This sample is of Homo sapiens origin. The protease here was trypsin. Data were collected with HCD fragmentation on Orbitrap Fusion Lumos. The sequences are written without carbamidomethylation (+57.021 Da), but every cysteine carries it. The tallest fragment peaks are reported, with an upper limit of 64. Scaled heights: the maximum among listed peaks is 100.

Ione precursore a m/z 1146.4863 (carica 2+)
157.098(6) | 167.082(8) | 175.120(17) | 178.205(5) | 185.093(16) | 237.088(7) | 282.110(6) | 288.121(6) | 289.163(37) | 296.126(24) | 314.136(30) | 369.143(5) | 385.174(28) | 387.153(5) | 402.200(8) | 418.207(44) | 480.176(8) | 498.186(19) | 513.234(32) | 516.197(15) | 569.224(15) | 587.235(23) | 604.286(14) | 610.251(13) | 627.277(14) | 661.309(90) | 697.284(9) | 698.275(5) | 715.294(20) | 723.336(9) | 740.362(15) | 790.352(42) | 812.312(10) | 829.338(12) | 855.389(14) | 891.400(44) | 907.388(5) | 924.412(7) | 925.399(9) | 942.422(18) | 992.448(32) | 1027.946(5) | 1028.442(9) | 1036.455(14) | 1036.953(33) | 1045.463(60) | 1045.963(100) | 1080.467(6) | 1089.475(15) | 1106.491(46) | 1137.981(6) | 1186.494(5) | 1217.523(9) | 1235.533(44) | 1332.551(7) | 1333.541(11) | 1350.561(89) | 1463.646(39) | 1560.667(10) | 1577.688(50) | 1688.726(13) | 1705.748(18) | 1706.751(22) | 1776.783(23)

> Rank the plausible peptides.
N(deam)SPSEAQNLDENTTEGWENR
ID confidence: 0.99

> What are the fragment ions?
1045.96 (y18 2+ isotope); 661.31 (y5); 1350.56 (y11); 1045.46 (y18 2+); 1577.69 (y13); 1106.49 (y9); 418.21 (y3); 891.40 (y7); 1235.53 (y10); 790.35 (y6); 1463.65 (y12); 289.16 (y2); 1036.95 (y18-NH3 2+); 513.23 (int(PSEAQ)); 992.45 (y8); 314.14 (int(PSE)); 385.17 (int(PSEA)); 296.13 (int(PSE-H2O)); 587.24 (b6); 1776.78 (y15); 1706.75 (y14 isotope); 715.29 (b7); 498.19 (b5-H2O); 942.42 (b9); 1705.75 (y14); 175.12 (y1); 185.09 (int(SP)); 516.20 (b5); 569.22 (b6-H2O); 1089.48 (y9-NH3); 1036.46 (y18-H2O 2+); 604.29 (y4); 627.28 (int(PSEAQN)); 1688.73 (y14-NH3); 829.34 (b8); 1333.54 (y11-NH3); 1560.67 (y13-NH3); 812.31 (b8-NH3); 925.40 (b9-NH3); 697.28 (b7-H2O); 1217.52 (y10-H2O); 167.08 (int(SP-H2O)); 1332.55 (y11-H2O); 924.41 (b9-H2O); 282.11 (b3-H2O); 1137.98 (precursor-NH3 2+); 1080.47 (y19-NH3 2+); 157.10 (int(SP-CO)); 288.12 (int(SEA)); 1186.49 (b11); 387.15 (b4); 369.14 (b4-H2O)

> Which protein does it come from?
Histone-lysine N-methyltransferase SETD5 (SETD5, Q9C0A6), residues 190 to 209.

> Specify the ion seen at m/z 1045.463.
m/z 1045.463 is due to y18 2+, that is, the last 18 residues (PSEAQNLDENTTEGWENR), charge 2+.